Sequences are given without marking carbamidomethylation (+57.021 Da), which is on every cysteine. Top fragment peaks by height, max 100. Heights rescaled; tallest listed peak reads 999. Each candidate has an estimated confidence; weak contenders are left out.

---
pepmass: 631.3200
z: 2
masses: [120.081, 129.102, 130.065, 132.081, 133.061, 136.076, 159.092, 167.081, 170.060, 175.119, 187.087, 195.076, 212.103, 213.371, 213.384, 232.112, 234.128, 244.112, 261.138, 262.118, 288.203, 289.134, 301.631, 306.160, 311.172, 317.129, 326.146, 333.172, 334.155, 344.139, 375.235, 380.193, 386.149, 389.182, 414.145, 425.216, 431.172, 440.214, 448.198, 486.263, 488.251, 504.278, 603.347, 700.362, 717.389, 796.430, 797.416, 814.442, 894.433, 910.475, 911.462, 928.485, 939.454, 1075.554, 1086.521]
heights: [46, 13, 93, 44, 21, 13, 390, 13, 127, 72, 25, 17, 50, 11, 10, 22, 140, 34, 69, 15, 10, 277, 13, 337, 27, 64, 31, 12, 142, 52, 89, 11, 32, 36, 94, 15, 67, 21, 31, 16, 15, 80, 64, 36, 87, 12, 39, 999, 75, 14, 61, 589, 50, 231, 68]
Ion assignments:
mz,ion
175.119,y1 +R
288.203,y2 +L
375.235,y3 +S
504.278,y4 +E
603.347,y5 +V
717.389,y6 +N
814.442,y7 +P
928.485,y8 +N
1075.554,y9 +F
334.155,b2 +WF
448.198,b3 +N
486.263,y4-H2O
700.362,y6-NH3
796.430,y7-H2O
797.416,y7-NH3
910.475,y8-H2O
911.462,y8-NH3
431.172,b3-NH3
306.160,a2
212.103,int. NP
262.118,int. FN
311.172,int. PNV
326.146,int. NPN
425.216,int. NPNV
440.214,int. PNVE
120.081,imm. F
159.092,imm. W
Best match: WFNPNVESLR
Probability correct: 99%
Calculated mass: 1260.6251 Da | Share of listed intensity explained: 71% | Precursor neutral mass: 1260.625 Da

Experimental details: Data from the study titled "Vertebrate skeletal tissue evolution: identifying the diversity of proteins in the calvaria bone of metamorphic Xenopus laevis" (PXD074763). Species of origin: Xenopus laevis. Sample conditions: material: calvaria bone (frontoparietal); time: stage NF60 (metamorphic tadpole). Digestion of the proteins employed trypsin. Source instrument: Q Exactive HF-X. Charge deconvolution was applied to those fragments whose charge was readable.